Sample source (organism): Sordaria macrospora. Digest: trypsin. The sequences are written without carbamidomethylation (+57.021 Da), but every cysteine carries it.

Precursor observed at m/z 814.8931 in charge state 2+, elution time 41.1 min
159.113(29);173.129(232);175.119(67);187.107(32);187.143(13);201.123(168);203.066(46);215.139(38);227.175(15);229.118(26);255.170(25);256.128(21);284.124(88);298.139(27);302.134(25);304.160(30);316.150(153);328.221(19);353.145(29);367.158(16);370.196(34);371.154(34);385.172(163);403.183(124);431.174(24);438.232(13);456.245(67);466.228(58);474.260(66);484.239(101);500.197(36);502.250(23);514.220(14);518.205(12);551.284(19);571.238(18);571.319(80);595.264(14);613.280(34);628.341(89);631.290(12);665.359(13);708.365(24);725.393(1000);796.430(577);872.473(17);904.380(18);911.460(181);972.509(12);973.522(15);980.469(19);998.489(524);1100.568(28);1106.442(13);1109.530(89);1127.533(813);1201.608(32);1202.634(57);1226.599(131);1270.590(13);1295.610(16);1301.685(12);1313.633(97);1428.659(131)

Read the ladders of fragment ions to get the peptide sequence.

A neutral mass of 1627.772 Da follows from the precursor at m/z 814.8931 with charge 2+.

y ladder (C-terminus first), start = water + proton (19.018):
y1 175.119: +156.101 = R
y2 304.160: +129.041 = E
y(n) 571.319: +267.159 = a gap of unknown composition
y(n) 628.341: +57.022 = G
y(n) 725.393: +97.052 = P
y(n) 796.430: +71.037 = A
y(n) 911.460: +115.030 = D
y(n) 998.489: +87.029 = S
y(n) 1127.533: +129.044 = E
y(n) 1226.599: +99.066 = V
y(n) 1313.633: +87.034 = S
y(n) 1428.659: +115.026 = D
Step from the last y ion to MH+: 200.12 = a mass that would fit L/I + S, or T + V

For the b series, read from the N-terminus and start from a proton (1.007):
b2 201.123: +200.116 = a mass that would fit L/I + S, or T + V
b3 316.150: +115.027 = D
b4 403.183: +87.033 = S
b5 502.250: +99.067 = V
b6 631.290: +129.040 = E
b(n) 904.380: +273.090 = a gap of unknown composition

So far the sequence reads [200.116]DSVESDAPG[267.159]ER, with masses in place of the unread parts.

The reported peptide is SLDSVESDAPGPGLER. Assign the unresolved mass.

200.116: SL, 200.116 by calculation
267.159: PGL, 267.158 by calculation
Total: 1627.769 Da calculated, 1627.772 Da from the precursor.

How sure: 0.99
Ions assigned: int SV-CO at 159.113 | a2 at 173.129 | y1 at 175.119 | int SV at 187.107 | b2 at 201.123 | int DS at 203.066 | int LD at 229.118 | int DAP at 284.124 | b3-H2O at 298.139 | int DSV at 302.134 | y2 at 304.160 | b3 at 316.150 | int SDAP at 371.154 | b4-H2O at 385.172 | b4 at 403.183 | int DSVE at 431.174 | b5-H2O at 484.239 | b5 at 502.250 | int PGPGLE at 551.284 | y5 at 571.319 | b6-H2O at 613.280 | y6 at 628.341 | b6 at 631.290 | y7-NH3 at 708.365 | y7 at 725.393 | y8 at 796.430 | b9 at 904.380 | y9 at 911.460 | y10 at 998.489 | y11-H2O at 1109.530 | y11 at 1127.533 | y12 at 1226.599 | y13-H2O at 1295.610 | y13 at 1313.633 | y14 at 1428.659